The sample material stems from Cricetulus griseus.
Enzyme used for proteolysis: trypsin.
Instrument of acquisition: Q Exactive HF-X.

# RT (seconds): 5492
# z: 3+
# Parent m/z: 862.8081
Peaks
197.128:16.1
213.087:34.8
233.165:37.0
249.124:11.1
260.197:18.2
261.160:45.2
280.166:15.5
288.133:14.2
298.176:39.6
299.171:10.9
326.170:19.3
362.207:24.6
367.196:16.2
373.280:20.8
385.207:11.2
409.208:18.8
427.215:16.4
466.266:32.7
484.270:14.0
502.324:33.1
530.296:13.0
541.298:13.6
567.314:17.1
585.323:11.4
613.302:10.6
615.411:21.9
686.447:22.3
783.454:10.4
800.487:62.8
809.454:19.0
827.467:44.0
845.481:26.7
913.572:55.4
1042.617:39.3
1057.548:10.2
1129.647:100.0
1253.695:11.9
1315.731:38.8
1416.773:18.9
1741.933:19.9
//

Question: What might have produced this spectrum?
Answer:
#1 LFTPVTSVPN(deam)ITWSELNALELLK (confidence 95%)

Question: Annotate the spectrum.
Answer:
- 260.197: y(2)
- 373.280: y(3)
- 502.324: y(4)
- 615.411: y(5)
- 686.447: y(6)
- 800.487: y(7)
- 913.572: y(8)
- 1042.617: y(9)
- 1129.647: y(10)
- 1315.731: y(11)
- 1416.773: y(12)
- 1741.933: y(15)
- 261.160: b(2)
- 362.207: b(3)
- 845.481: b(8)
- 1057.548: b(10)
- 783.454: y(7)-NH3
- 827.467: b(8)-H2O
- 1253.695: b(12)-H2O
- 233.165: a(2)
- 197.128: int(PV)
- 213.087: int(PN(deam))
- 249.124: int(FT)
- 280.166: int(TPV-H2O)
- 288.133: int(TW)
- 298.176: int(TPV)
- 299.171: int(LNA)
- 326.170: int(PN(deam)I)
- 385.207: int(PVTS)
- 613.302: int(PN(deam)ITW)

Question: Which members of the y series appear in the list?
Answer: y2, y3, y4, y5, y6, y7, y8, y9, y10, y11, y12 and y15.

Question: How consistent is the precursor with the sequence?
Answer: Calculated m/z: 862.8070; error: +1.2 ppm.